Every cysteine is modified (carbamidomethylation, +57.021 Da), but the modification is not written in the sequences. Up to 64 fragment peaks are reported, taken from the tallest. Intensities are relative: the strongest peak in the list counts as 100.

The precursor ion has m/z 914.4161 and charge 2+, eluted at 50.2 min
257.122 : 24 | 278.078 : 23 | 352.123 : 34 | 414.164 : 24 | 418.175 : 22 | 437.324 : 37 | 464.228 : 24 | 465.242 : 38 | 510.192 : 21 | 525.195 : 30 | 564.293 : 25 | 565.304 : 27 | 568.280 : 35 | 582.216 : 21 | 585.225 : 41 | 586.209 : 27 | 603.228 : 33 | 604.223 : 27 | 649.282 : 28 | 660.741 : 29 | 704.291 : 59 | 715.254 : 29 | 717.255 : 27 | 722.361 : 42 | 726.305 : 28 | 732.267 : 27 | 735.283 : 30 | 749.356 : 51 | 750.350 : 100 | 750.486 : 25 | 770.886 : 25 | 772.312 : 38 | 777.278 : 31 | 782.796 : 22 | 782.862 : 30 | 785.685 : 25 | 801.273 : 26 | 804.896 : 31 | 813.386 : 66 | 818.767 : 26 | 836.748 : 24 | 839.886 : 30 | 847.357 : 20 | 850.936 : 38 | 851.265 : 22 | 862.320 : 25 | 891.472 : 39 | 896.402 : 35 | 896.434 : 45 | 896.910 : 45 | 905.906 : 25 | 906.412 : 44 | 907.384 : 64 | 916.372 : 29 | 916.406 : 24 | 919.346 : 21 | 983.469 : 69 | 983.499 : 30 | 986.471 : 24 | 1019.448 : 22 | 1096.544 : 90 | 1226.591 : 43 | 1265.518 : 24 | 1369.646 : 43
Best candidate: DSQQGSELSFGEVDTTK
Estimated confidence: 0.99
Alternative assignments: n/a
Formula: C75H118N20O33
Calculated mass: 1826.8170 Da
Precursor mass error: +0.3 ppm
Explained intensity: 29%
Bonds covered: 9 of 16
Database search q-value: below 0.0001
Residues whose order the peaks leave open: D1-S2, G5-S6, G11-E12, D14-K17
Assigned peaks: y4 = 464.228; b6-H2O = 585.225; b6-NH3 = 586.209; b6 = 603.228; b7-NH3 = 715.254; b7 = 732.267; y7 = 749.356; y15++ = 813.386; y8 = 896.434; prec-NH3++ = 905.906; prec-NH3++ isotope = 906.412; y9 = 983.469; y10 = 1096.544; b12 = 1265.518; y13 = 1369.646

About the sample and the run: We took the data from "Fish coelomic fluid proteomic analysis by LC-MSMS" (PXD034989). Protein cleavage by trypsin. Instrument for these spectra: timsTOF Pro.